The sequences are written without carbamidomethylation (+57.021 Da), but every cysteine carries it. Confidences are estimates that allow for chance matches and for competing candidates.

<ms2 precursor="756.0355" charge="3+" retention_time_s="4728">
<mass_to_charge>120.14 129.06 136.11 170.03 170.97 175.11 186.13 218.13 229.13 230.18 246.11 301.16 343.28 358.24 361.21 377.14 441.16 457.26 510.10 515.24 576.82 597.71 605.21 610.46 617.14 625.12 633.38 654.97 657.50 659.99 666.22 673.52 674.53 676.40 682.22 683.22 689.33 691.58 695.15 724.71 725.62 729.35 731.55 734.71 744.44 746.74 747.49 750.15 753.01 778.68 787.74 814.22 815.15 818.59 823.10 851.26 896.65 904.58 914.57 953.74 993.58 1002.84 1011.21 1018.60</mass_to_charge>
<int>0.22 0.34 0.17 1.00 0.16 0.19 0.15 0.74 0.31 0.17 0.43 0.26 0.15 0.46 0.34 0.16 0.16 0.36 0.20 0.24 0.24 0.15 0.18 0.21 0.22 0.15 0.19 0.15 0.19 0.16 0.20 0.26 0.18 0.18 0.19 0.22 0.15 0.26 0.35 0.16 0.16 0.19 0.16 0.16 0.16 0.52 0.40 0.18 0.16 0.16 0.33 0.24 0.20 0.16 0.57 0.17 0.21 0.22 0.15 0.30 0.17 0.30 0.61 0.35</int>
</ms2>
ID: NMDNFANNLTLNGKFDVGPGK
Assignment confidence: very high, 99%
Theoretical neutral mass: 2265.0848 Da; Precursor mass error: -0.1 ppm; Explained intensity: 45%; Backbone bonds with an ion: 11 of 20; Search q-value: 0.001; Order not shown by the fragments: N1-M2, N4-F5, T10-L11, G13-D16, P19-K21
Assigned peaks:
* 301.16 = y3
* 358.24 = y4
* 457.26 = y5
* 904.58 = y9
* 1018.60 = y10
* 510.10 = y10++
* 617.14 = y12++
* 673.52 = y13++
* 787.74 = y15++
* 823.10 = y16++
* 953.74 = y18++
* 1011.21 = y19++
* 246.11 = b2
* 361.21 = b3
* 625.12 = b11++
* 129.06 = y1-H2O
* 186.13 = y2-H2O
* 605.21 = b5-NH3
* 218.13 = a2
* 229.13 = b2-NH3 or y5++
* 896.65 = y17++ or b16-H2O++
* 750.15 = p-H2O+++
* 120.14 = imm. F

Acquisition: The study covers Rhizobium sp. Leaf68 and Sphingomonas sp. Leaf257. Cleavage enzyme: trypsin. Tandem mass spectra were obtained on Orbitrap Fusion by means of HCD fragmentation. Fragments were measured at unit resolution, so match them within 0.5 m/z.